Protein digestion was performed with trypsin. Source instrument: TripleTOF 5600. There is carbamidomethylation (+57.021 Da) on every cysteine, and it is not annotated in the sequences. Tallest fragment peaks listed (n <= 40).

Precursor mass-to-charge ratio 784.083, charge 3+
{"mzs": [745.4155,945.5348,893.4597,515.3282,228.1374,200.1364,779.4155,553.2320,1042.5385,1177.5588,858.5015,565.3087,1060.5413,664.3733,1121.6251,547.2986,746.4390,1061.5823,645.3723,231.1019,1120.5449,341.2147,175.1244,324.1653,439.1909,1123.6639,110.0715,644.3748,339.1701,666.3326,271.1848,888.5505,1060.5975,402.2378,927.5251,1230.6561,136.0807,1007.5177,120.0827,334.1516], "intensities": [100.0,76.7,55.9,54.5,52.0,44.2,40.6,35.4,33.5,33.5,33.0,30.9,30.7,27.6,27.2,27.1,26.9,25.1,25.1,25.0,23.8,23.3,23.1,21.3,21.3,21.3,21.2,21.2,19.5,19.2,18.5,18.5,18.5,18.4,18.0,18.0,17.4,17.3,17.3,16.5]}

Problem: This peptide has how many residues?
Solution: It has 21 residues.

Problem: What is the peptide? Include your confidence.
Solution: NLLSHVDNLNGLDSLTELNLR 0.99

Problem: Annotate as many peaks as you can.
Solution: 515.3282 y4, 644.3748 y5, 745.4155 y6, 858.5015 y7, 945.5348 y8, 1230.6561 y11, 228.1374 b2, 341.2147 b3, 565.3087 b5, 664.3733 b6, 779.4155 b7, 893.4597 b8, 927.5251 y8-H2O, 1042.5385 y9-H2O, 547.2986 b5-H2O, 200.1364 a2, 324.1653 SHV internal, 439.1909 SHVD internal, 110.0715 H immonium

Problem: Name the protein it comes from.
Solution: Leucine-rich repeat-containing protein 49 (Lrrc49, Q91YK0), residues 210 to 230.

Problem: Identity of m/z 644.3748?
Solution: The signal at m/z 644.3748 corresponds to y5, namely the last 5 residues (ELNLR), charge 1+.